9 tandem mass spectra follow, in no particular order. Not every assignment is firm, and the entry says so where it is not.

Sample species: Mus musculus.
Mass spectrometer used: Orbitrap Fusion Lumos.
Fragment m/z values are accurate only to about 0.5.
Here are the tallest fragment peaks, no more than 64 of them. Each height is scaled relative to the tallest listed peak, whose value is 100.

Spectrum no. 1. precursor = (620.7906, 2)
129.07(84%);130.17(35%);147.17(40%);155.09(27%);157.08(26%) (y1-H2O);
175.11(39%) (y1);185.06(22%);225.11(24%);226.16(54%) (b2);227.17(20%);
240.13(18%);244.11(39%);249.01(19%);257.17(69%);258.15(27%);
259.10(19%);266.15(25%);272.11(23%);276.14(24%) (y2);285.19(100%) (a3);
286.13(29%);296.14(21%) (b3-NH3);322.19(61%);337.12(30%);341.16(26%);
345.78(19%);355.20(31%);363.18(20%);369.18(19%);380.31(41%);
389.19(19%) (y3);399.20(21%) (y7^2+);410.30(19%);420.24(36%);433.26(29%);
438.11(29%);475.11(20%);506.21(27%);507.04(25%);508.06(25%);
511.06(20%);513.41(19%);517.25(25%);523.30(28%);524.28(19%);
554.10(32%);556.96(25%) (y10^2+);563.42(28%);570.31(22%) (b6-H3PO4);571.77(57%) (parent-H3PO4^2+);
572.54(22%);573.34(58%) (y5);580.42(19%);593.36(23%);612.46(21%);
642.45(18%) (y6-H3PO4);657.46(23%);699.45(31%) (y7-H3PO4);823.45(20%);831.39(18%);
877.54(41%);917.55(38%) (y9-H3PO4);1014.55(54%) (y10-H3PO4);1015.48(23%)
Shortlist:
1) KPSMGS(+79.97)PSLTR (98%)
Modifications: phosphorylation on S6; Backbone bonds with an ion: 7 of 10

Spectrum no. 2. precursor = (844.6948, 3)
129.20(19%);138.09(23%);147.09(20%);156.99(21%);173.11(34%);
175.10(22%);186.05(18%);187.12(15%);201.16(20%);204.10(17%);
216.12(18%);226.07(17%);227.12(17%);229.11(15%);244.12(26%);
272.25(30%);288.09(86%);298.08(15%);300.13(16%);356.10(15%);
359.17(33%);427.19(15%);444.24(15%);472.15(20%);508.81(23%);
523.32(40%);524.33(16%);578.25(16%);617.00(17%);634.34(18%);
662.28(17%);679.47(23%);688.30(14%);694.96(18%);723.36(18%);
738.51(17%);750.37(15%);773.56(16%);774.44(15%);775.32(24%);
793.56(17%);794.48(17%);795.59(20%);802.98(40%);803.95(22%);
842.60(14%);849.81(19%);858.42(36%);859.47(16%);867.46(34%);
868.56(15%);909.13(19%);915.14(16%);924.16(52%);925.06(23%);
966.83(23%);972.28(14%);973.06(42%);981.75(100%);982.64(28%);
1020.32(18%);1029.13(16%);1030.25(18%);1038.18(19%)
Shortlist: no peptide assigned

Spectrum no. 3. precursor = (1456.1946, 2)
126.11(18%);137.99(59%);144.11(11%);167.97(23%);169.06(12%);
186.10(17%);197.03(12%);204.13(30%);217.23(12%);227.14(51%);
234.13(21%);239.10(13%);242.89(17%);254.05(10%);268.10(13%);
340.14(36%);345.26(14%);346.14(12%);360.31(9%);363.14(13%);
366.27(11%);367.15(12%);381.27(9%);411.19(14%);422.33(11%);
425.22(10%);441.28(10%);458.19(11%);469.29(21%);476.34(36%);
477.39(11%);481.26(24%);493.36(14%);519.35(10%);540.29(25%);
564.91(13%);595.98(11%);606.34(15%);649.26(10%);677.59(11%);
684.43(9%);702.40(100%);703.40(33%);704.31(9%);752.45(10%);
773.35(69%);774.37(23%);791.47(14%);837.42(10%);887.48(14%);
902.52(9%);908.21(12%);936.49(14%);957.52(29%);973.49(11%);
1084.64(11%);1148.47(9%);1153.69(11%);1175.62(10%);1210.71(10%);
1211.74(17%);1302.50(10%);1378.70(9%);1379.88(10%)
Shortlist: unidentified

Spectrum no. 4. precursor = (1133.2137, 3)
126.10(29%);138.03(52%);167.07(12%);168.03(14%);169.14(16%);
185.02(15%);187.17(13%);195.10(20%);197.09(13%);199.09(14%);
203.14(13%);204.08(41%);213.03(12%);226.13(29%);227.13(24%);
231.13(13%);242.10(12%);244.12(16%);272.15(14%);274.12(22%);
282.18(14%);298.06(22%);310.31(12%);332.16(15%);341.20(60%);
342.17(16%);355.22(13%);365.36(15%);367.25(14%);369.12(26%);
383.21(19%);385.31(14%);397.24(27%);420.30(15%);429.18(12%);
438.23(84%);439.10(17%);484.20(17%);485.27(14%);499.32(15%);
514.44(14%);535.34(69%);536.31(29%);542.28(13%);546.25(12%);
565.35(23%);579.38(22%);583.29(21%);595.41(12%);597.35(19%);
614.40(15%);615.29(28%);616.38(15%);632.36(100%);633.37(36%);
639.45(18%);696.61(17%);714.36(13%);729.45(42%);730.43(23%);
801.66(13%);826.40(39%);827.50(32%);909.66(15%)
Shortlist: unidentified

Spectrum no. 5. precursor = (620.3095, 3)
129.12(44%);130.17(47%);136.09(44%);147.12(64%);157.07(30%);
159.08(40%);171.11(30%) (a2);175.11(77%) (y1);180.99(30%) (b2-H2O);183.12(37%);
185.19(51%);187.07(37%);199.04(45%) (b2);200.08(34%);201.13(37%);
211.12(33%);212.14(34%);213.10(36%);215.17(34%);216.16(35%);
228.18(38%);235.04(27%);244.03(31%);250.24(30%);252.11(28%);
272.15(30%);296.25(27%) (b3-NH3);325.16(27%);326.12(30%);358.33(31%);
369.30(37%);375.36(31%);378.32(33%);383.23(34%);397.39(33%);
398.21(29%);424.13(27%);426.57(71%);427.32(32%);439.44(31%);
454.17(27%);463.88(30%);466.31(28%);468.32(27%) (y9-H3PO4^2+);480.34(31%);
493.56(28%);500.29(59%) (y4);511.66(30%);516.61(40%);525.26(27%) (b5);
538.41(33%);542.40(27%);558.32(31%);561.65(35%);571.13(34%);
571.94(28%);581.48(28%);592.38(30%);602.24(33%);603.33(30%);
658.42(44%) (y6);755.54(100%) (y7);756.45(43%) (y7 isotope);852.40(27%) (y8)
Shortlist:
1) TPNIVTTVT(+79.97)PPGTPPMR (85%)
2) TPNIVTT(+79.97)VTPPGTPPMR (5%)
3) TPNIVT(+79.97)TVTPPGTPPMR (5%)
The site of the modification is ambiguous.
Modifications: phosphorylation on T9; Backbone bonds with an ion: 7 of 16

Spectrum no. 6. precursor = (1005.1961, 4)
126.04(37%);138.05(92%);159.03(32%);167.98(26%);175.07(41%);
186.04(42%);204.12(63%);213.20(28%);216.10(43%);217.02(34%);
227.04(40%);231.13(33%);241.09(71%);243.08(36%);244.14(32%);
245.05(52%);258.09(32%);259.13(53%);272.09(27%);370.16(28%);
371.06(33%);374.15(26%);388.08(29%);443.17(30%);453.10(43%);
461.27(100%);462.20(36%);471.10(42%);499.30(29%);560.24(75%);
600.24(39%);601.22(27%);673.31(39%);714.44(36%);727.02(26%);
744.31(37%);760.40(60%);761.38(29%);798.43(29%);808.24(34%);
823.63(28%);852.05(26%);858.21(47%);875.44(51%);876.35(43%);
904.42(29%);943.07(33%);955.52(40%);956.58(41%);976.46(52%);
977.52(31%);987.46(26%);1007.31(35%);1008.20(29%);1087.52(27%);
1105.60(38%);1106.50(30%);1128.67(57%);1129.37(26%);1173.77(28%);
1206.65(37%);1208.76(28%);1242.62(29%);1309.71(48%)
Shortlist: no peptide assigned

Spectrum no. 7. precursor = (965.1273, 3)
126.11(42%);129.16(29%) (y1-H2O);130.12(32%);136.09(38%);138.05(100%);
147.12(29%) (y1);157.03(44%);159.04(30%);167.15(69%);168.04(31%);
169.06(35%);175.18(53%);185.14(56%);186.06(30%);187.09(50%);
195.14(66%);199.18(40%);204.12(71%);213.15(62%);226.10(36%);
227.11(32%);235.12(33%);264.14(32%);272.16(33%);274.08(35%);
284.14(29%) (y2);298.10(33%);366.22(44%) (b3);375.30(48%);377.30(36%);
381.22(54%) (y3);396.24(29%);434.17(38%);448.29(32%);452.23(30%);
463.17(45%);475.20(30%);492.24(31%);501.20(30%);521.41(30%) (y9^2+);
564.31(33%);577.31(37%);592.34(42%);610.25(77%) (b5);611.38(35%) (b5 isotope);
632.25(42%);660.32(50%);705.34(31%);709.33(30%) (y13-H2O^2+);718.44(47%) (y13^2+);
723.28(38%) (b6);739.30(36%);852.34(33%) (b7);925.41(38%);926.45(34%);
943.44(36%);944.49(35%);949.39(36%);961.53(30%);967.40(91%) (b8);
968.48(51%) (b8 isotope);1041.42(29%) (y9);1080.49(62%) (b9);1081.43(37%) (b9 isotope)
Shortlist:
1) EVHDELEDLPSPPPPLSPPPTTS(+79.97)PHK (85%)
2) EVHDELEDLPSPPPPLSPPPTT(+79.97)SPHK (10%)
3) EVHDELEDLPSPPPPLSPPPT(+79.97)TSPHK (5%)
The site of the modification is ambiguous.
Modifications: phosphorylation on S23; Backbone bonds with an ion: 11 of 25

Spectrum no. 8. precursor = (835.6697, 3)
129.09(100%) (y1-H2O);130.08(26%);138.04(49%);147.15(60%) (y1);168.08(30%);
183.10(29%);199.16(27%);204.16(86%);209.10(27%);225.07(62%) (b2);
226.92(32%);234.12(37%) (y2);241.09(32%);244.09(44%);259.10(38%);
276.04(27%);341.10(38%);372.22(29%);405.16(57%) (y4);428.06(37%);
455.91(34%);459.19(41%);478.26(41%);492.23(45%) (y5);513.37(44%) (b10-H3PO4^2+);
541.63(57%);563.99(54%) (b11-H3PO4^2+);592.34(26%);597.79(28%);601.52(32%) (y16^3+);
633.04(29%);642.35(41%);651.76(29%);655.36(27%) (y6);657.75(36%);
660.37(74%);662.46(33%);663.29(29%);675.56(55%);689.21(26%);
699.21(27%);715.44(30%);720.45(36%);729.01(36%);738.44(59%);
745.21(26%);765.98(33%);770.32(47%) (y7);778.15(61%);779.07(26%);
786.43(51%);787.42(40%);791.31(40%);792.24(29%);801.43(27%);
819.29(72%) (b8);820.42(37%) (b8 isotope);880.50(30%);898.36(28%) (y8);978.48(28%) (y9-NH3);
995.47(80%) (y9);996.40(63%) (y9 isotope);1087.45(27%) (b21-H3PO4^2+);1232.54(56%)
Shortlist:
1) HSGFSTSDHS(+79.97)TANTPQDYSGNSK (40%)
2) HSGFSTSDHSTANT(+79.97)PQDYSGNSK (25%)
3) HSGFSTSDHST(+79.97)ANTPQDYSGNSK (10%)
4) HSGFS(+79.97)TSDHSTANTPQDYSGNSK (10%)
The site of the modification is ambiguous.

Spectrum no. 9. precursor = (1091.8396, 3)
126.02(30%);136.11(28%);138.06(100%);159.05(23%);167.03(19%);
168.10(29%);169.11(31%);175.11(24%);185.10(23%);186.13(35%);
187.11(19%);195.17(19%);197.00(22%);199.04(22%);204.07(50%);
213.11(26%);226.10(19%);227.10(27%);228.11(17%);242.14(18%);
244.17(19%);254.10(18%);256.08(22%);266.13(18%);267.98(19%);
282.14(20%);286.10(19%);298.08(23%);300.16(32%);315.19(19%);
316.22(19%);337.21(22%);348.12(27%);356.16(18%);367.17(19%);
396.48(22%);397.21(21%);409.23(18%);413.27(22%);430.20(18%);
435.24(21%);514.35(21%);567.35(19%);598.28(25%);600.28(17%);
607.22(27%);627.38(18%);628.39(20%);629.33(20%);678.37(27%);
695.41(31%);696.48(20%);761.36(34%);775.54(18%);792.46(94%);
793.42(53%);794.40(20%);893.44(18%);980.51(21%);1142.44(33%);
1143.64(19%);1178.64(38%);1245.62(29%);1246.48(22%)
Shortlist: no confident match